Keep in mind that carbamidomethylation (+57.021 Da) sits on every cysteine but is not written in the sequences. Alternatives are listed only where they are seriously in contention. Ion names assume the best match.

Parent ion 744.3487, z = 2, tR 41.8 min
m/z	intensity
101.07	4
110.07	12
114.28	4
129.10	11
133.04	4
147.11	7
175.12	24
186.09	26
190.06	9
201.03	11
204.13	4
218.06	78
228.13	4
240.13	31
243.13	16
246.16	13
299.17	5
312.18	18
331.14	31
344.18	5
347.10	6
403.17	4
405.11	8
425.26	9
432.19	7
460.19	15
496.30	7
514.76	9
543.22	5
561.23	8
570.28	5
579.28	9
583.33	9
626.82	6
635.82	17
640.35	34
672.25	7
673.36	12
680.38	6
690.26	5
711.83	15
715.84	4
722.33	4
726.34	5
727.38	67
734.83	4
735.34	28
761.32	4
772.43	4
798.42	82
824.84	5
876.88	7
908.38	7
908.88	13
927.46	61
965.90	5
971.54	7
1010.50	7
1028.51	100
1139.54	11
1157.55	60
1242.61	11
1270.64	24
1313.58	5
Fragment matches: 175.12 (y1 +R) | 312.18 (y2 +H) | 425.26 (y3 +L) | 496.30 (y4 +A) | 583.33 (y5 +S) | 640.35 (y6 +G) | 727.38 (y7 +S) | 798.42 (y8 +A) | 927.46 (y9 +E) | 1028.51 (y10 +T) | 514.76 (y10^2+) | 1157.55 (y11 +E) | 579.28 (y11^2+) | 1270.64 (y12 +L) | 635.82 (y12^2+) | 715.84 (y13^2+ +C) | 218.06 (b2 +GC) | 331.14 (b3 +L) | 460.19 (b4 +E) | 561.23 (b5 +T) | 761.32 (b7 +EA) | 1313.58 (b13) | 1010.50 (y10-18) | 1139.54 (y11-18) | 570.28 (y11-18^2+) | 626.82 (y12-18^2+) | 543.22 (b5-18) | 190.06 (a2) | 432.19 (a4) | 735.34 (prec-18^2+) | 243.13 (int. LE) | 344.18 (int. LET) | 403.17 (int. CLE) | 110.07 (Imm-H) | 133.04 (Imm-C(cam))
Peptide candidates: {"GCLETEASGSALHR": "99%"}
Formula: C59H98N20O23S; Theoretical neutral mass: 1486.6834 Da; Intensity explained: 76%; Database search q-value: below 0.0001; Order taken from the database: none

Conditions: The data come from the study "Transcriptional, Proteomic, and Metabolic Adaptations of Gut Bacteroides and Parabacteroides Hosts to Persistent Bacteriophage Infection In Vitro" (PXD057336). The digestion used trypsin. Fragmentation by HCD; spectra measured on Orbitrap Exploris 480.